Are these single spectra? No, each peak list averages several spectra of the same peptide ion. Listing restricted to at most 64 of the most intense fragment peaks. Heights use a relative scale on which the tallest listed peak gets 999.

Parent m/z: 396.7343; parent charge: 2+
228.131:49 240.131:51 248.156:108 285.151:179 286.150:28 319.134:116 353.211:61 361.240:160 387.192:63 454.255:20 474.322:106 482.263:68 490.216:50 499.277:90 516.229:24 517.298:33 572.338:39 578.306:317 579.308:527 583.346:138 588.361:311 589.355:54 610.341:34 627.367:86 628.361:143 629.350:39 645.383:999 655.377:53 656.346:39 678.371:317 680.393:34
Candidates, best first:
1) FGNLITK - 99%
Modified residues: none | Formula: C37H61N9O10 | Monoisotopic mass: 791.4541 Da | Backbone bonds with an ion: 5 of 6
Marked peaks: y6 645.383, y5 588.361, internal-GNL 285.151, y3 361.240, y6-NH3 628.361, b3 319.134, y2 248.156, y4 474.322, y6-H2O 627.367, y5+i 589.355, internal-NL 228.131, internal-GNL+i 286.150

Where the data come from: This one is from Zea mays. Tandem mass spectra were obtained by CID.